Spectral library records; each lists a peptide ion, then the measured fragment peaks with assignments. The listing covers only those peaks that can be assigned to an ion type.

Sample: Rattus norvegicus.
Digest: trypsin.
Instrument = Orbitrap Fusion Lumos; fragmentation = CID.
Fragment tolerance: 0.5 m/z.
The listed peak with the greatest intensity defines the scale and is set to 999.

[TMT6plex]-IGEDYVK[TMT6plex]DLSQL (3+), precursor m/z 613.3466
[932.5, 27] [y6]
[906.4, 27] [b6]
[854.2, 247] [b11++]
[807.4, 53] [b5]
[789.9, 256] [b10++]
[746.8, 999] [b9++]
[690.1, 267] [b8++]
[644.3, 33] [b4]
[632.3, 259] [b7++]
[607.4, 152] [parent-H2O+++]
[597.9, 50] [y8++]
[576.3, 44] [y5 M+1]
[575.3, 103] [y5]
[516.4, 32] [y7++]
[466.9, 42] [y6++]
[460.4, 111] [y4]
[347.2, 117] [y3]
[260.1, 67] [y2]
[242.2, 35] [y2-H2O]
Certainty: 0.99

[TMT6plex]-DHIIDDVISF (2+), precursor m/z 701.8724
[1150.6, 131] [b8]
[1038.5, 14] [b7 M+1]
[1037.5, 218] [b7]
[938.5, 44] [b6]
[823.4, 28] [b5]
[708.4, 30] [b4]
[692.9, 124] [parent-H2O++]
[619.3, 450] [b9++]
[610.3, 355] [b9-H2O++]
[595.4, 57] [b3]
[575.8, 560] [b8++]
[519.3, 999] [b7++]
[469.8, 335] [b6++]
[366.2, 34] [y3]
[253.1, 35] [y2]
Certainty: 0.99

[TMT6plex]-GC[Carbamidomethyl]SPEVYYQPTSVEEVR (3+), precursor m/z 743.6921
[1314.6, 113] [b9 M+1]
[1313.6, 185] [b9]
[1208.7, 38] [y10 M+1]
[1207.6, 72] [y10]
[1186.6, 60] [b8 M+1]
[1185.6, 123] [b8]
[1045.6, 123] [y9 M+1]
[1044.6, 248] [y9]
[1028.3, 165] [b16++]
[1023.5, 224] [b7 M+1]
[1022.5, 476] [b7]
[917.5, 427] [y8 M+1]
[916.5, 999] [y8]
[898.5, 43] [y8-H2O]
[860.4, 137] [b6 M+1]
[859.4, 399] [b6]
[840.7, 116] [b13-H2O++]
[819.5, 49] [y7]
[760.3, 77] [b5]
[732.4, 35] [a5]
[718.3, 83] [y6]
[604.5, 120] [y10++]
[593.3, 477] [b8++]
[534.2, 38] [b3]
[532.2, 77] [y4]
[522.9, 70] [y9++]
[511.9, 568] [b7++]
[458.9, 345] [y8++]
[430.2, 89] [b6++ or b2-NH3]
[403.3, 36] [y3]
Certainty: 0.99

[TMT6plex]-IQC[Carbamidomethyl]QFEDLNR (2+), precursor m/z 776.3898
[1377.8, 161] [b9]
[1263.6, 87] [b8]
[1209.6, 318] [y9]
[1192.6, 93] [y9-NH3]
[1151.5, 47] [b7 M+1]
[1150.6, 999] [b7]
[1081.5, 165] [y8]
[1035.6, 298] [b6]
[921.4, 47] [y7]
[906.5, 98] [b5]
[878.4, 45] [a5]
[793.4, 57] [y6]
[767.7, 529] [parent-H2O++]
[759.3, 228] [b4]
[646.2, 37] [y5]
[631.4, 55] [b3]
[517.2, 186] [y4]
[471.3, 139] [b2]
[402.2, 464] [y3]
[385.2, 43] [y3-NH3]
[343.2, 105] [b1]
[315.3, 50] [a1]
Certainty: 0.99